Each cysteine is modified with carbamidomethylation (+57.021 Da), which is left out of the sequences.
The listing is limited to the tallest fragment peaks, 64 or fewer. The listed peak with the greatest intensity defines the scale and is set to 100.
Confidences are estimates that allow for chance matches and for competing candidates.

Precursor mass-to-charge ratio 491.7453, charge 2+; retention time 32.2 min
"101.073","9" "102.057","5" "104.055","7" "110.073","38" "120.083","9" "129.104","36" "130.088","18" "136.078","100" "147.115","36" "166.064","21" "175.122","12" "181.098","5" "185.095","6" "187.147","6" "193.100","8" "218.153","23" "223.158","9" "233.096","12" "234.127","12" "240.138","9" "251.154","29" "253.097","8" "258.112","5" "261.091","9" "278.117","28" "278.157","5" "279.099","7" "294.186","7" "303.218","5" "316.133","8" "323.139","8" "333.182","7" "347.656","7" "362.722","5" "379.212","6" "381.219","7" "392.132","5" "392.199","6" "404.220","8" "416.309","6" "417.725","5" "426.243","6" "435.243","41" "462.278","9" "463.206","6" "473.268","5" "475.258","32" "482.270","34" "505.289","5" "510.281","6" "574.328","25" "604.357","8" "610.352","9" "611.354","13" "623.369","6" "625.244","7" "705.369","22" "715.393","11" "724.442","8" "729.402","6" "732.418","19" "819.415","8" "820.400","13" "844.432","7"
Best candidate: YNMVAADAK - near certain, 99%
Formula: C42H67N11O14S; Monoisotopic mass: 981.4590 Da; Error: +17.4 ppm; Intensity explained: 43%; Cleavages seen: 8 of 8; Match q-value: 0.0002
Peak labels: 136.078 [imm. Y], 147.115 [y1], 129.104 [y1-H2O], 475.258 [y5], 278.117 [b2], 574.328 [y6], 218.153 [y2], 705.369 [y7], 130.088 [y1-NH3], 261.091 [b2-NH3], 819.415 [y8], 404.220 [y4], 104.055 [imm. M], 333.182 [y3], 392.132 [b3-NH3], 258.112 [AAD internal]

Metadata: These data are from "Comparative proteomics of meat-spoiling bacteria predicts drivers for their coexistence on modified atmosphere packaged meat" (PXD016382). Conditions of this sample: material: bacterial cells; medium: meat simulation medium; time: exponential growth phase. Protease: trypsin. Instrument: Q Exactive HF-X, HCD.